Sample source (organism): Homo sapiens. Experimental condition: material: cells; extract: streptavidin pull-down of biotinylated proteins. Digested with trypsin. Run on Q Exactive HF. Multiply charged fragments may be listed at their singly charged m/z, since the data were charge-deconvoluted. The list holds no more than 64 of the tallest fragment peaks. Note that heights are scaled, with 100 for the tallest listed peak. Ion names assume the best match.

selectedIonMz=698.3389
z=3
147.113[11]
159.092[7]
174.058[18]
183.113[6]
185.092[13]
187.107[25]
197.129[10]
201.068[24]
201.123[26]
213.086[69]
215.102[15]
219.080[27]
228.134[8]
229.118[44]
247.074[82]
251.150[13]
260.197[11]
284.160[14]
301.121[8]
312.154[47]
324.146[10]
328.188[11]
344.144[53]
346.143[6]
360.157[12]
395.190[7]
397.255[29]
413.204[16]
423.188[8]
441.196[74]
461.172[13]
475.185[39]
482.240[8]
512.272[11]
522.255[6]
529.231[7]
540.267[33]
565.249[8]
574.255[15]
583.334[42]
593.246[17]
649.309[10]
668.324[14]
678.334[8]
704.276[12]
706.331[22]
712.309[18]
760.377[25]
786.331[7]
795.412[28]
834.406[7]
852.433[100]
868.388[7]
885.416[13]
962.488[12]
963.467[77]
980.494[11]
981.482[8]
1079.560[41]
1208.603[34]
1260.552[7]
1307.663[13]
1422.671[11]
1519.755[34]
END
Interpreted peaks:
147.113 y1
260.197 y2
397.255 y3
583.334 y4
795.412 y6
852.433 y7
980.494 y8
1079.560 y9
1208.603 y10
1307.663 y11
1519.755 y13
760.377 y13++
981.482 y17++
247.074 b2
360.157 b3
475.185 b4
574.255 b5
786.331 b7
962.488 y8-H2O
963.467 y8-NH3
482.240 y8-NH3++
219.080 a2
185.092 internal PD-CO
187.107 internal DV-CO
197.129 internal VP
201.123 internal DI-CO
213.086 internal PD
215.102 internal DV
228.134 internal VQ
229.118 internal DI
251.150 internal HL
312.154 internal DVP
324.146 internal WH
328.188 internal IDV
344.144 internal DID
441.196 internal PDVE
540.267 internal PDVEV
649.309 internal PDWHL
668.324 internal PDVEVQ
159.092 immonium W
Proposed peptides:
  MDIDVPDVEVQGPDWHLK: very high
Theoretical neutral mass: 2091.9935 Da | Error: +0.6 ppm | Matched intensity: 81% | Bonds covered: 15 of 17 | Protein: Neuroblast differentiation-associated protein AHNAK (AHNAK, Q09666) | Position in protein: 859-876 | Neutral mass: 2091.995 Da